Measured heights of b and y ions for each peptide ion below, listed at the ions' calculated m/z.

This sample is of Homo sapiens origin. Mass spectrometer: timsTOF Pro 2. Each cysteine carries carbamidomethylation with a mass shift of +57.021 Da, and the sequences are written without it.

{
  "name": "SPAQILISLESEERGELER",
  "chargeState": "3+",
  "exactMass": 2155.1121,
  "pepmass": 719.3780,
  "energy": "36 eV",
  "Mz": [384.188, 497.272, 603.310, 610.356, 617.289, 673.831, 717.347, 723.440, 773.889, 810.472, 830.431, 886.973, 951.002, 986.521, 991.507],
  "h": [76, 75, 28, 43, 36, 55, 55, 52, 94, 42, 82, 74, 100, 49, 55],
  "annotation": ["b4", "b5", "y5", "b6", "y10^2", "y11^2", "y12^2", "b7", "y13^2", "b8", "y14^2", "y15^2", "y16^2", "y17^2", "b18^2"]
}

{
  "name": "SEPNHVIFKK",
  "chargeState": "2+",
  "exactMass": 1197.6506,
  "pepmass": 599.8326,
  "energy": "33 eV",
  "Mz": [422.276, 535.360, 565.237, 634.429, 664.305, 771.488, 777.389, 885.531, 924.457, 982.583, 1052.552, 1111.626],
  "h": [47, 23, 40, 53, 17, 49, 100, 34, 52, 44, 12, 6],
  "annotation": ["y3", "y4", "b5", "y5", "b6", "y6", "b7", "y7", "b8", "y8", "b9", "y9"]
}

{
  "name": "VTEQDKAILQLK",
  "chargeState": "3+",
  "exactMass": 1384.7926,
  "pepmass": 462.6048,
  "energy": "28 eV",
  "Mz": [388.255, 464.795, 593.346, 614.424, 643.869, 685.461, 701.346, 813.556, 928.583, 998.552],
  "h": [54, 63, 45, 66, 100, 61, 54, 37, 46, 46],
  "annotation": ["y3", "y8^2", "y10^2", "y5", "y11^2", "y6", "b6", "y7", "y8", "b9"]
}

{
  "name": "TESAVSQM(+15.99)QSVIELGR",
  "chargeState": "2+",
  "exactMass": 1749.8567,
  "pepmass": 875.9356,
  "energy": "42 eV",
  "Mz": [231.098, 232.140, 318.130, 345.224, 389.167, 474.267, 488.235, 575.267, 587.351, 686.420, 703.326, 773.452, 850.361, 901.510, 978.420, 1048.546, 1065.452, 1164.520, 1176.604, 1263.636, 1277.604, 1362.705, 1406.647, 1520.774, 1576.752],
  "h": [49, 86, 58, 27, 73, 100, 65, 33, 32, 32, 31, 33, 37, 58, 23, 55, 25, 27, 43, 17, 28, 5, 5, 20, 9],
  "annotation": ["b2", "y2", "b3", "y3", "b4", "y4", "b5", "b6", "y5", "y6", "b7", "y7", "b8", "y8", "b9", "y9", "b10", "b11", "y10", "y11", "b12", "y12", "b13", "y14", "b15"]
}

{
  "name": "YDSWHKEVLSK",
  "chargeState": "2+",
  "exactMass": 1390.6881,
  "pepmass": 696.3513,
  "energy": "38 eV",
  "Mz": [234.145, 279.098, 347.229, 446.297, 575.340, 689.268, 703.435, 817.363, 840.494, 946.405, 1026.573, 1045.474, 1158.558, 1245.590],
  "h": [100, 64, 74, 62, 36, 54, 32, 31, 69, 44, 44, 35, 6, 17],
  "annotation": ["y2", "b2", "y3", "y4", "y5", "b5", "y6", "b6", "y7", "b7", "y8", "b8", "b9", "b10"]
}

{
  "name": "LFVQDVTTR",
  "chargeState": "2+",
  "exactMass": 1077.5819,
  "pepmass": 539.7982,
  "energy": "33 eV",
  "Mz": [261.160, 377.214, 476.283, 591.310, 603.314, 719.368, 818.437, 965.505],
  "h": [52, 34, 49, 90, 34, 100, 82, 42],
  "annotation": ["b2", "y3", "y4", "y5", "b5", "y6", "y7", "y8"]
}

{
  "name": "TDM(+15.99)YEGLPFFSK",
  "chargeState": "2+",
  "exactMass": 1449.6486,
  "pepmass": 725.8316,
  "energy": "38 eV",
  "Mz": [364.117, 381.213, 527.181, 528.282, 625.334, 656.223, 738.419, 795.440, 826.329, 924.483, 1070.450, 1087.546],
  "h": [13, 100, 54, 34, 61, 32, 61, 39, 33, 34, 35, 51],
  "annotation": ["b3", "y3", "b4", "y4", "y5", "b5", "y6", "y7", "b7", "y8", "b9", "y9"]
}

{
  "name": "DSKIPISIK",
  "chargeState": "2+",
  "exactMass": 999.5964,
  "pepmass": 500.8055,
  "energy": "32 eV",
  "Mz": [444.245, 460.313, 541.298, 557.366, 670.450, 741.414, 798.545],
  "h": [83, 92, 58, 100, 18, 23, 85],
  "annotation": ["b4", "y4", "b5", "y5", "y6", "b7", "y7"]
}

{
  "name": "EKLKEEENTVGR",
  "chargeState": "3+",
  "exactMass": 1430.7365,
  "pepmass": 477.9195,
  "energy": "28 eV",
  "Mz": [331.209, 371.229, 379.208, 432.257, 467.217, 500.751, 531.265, 546.299, 551.275, 587.807, 628.366, 757.409, 804.385, 933.427, 1101.542],
  "h": [33, 63, 66, 38, 92, 100, 45, 38, 44, 38, 30, 31, 41, 21, 41],
  "annotation": ["y3", "b3", "b6^2", "y4", "y8^2", "b8^2", "y9^2", "y5", "b9^2", "y10^2", "b5", "b6", "y7", "y8", "b9"]
}

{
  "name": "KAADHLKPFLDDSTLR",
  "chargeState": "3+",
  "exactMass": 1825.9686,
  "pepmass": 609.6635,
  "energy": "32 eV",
  "Mz": [288.203, 431.251, 476.283, 483.748, 523.262, 532.275, 591.310, 636.346, 676.354, 706.337, 721.394, 764.441, 814.426, 819.421, 849.944, 1063.542],
  "h": [73, 67, 21, 50, 40, 68, 63, 60, 51, 53, 74, 39, 100, 76, 68, 49],
  "annotation": ["y2", "b8^2", "y4", "y8^2", "b5", "y9^2", "y5", "b6", "b12^2", "y6", "y12^2", "b7", "y14^2", "y7", "y15^2", "y9"]
}

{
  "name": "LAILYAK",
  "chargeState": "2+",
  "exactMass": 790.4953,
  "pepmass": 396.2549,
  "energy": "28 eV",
  "Mz": [218.150, 298.213, 381.213, 494.297, 607.381, 678.419],
  "h": [55, 70, 96, 95, 100, 64],
  "annotation": ["y2", "b3", "y3", "y4", "y5", "y6"]
}